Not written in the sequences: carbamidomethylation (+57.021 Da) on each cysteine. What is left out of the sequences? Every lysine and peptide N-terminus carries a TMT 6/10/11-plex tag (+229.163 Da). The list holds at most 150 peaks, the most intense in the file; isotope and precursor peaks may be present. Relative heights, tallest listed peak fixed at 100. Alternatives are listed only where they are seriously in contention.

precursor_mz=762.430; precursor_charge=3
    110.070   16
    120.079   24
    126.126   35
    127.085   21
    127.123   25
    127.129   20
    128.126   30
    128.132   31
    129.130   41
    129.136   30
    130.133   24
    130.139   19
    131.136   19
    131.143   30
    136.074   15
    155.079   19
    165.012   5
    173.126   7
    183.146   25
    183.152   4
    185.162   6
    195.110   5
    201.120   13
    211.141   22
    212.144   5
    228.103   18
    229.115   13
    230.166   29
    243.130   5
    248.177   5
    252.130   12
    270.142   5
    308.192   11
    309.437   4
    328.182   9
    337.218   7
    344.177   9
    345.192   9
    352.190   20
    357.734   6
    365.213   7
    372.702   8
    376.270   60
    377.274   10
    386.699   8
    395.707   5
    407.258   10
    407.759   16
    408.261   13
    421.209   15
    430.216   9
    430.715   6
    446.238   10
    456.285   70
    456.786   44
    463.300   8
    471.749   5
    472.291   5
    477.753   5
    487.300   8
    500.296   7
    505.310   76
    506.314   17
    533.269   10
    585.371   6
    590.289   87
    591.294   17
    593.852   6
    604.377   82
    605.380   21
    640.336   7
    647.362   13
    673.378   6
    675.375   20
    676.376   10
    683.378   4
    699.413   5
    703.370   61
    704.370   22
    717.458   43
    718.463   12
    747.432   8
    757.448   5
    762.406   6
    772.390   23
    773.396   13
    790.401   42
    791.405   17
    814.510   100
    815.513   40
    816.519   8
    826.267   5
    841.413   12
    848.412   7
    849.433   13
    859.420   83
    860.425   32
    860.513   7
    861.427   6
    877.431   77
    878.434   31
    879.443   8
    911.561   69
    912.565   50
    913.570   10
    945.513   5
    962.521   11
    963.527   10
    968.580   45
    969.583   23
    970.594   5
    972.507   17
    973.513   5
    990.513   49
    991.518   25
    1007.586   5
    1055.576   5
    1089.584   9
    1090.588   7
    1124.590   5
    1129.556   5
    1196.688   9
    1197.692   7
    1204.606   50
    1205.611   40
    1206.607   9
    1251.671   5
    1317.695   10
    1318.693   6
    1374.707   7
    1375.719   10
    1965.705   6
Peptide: N[+0.9840]TSGLSSLVDLGPPLVEK - very strong, 99%
PTMs: deamidation on N1
Calculated mass: 2284.2932 Da
Share of listed intensity explained: 86%
Cleavages seen: 17 of 17
Observed mass: 2284.268 Da
Order not fixed by the main ion series: none
Peak identities:
ion	m/z
y1	376.270
y2	505.310
y3	604.377
y4	717.458
y5	814.510
y5^2+	407.759
y6	911.561
y6^2+	456.285
y7	968.580
y9	1196.688
b1	345.192
b2	446.238
b3	533.269
b4	590.289
b5	703.370
b6	790.401
b7	877.431
b8	990.513
b9	1089.584
b10	1204.606
b11	1317.695
b12	1374.707
y2-H2O	487.300
y17-NH3^2+	962.521
b6-H2O	772.390
b7-H2O	859.420
b8-H2O	972.507
a5	675.375
a6	762.406
a7	849.433
internal-GP-CO	127.085
internal-GP	155.079
internal-LS-CO	173.126
internal-PL-CO	183.146
internal-PP	195.110
internal-LS	201.120
internal-PL	211.141
internal-DL	229.115
internal-GPP	252.130
internal-PPL	308.192
internal-LVD	328.182
internal-LGPP	365.213
internal-PPLV	407.258
whole tag	230.166
tag reporter	126.126
tag reporter	127.123
tag reporter	127.129
tag reporter	128.126
tag reporter	128.132
tag reporter	129.130
tag reporter	129.136
tag reporter	130.133
tag reporter	130.139
tag reporter	131.136
tag reporter	131.143
internal-PL 13C	212.144
y1 13C	377.274
y5^2+ 13C	408.261
y6^2+ 13C	456.786
y2 13C	506.314
b4 13C	591.294
y3 13C	605.380
a5 13C	676.376
b5 13C	704.370
y4 13C	718.463
b6-H2O 13C	773.396
b6 13C	791.405
y5 13C	815.513
y5 13C2	816.519
b7-H2O 13C	860.425
b7-H2O 13C2	861.427
b7 13C	878.434
b7 13C2	879.443
y6 13C	912.565
y6 13C2	913.570
y7 13C	969.583
y7 13C2	970.594
b8-H2O 13C	973.513
b8 13C	991.518
b9 13C	1090.588
y9 13C	1197.692
b10 13C	1205.611
b10 13C2	1206.607
b11 13C	1318.693
b12 13C	1375.719

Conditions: The sample comes from Mus musculus. Sample details: run type: fraction series; material: striatum; mixed conditions: vehicle + L-dopa and sitagliptin + L-dopa; fraction: fraction 05. The proteins had been digested by trypsin. Instrument: Orbitrap Exploris 240, HCD.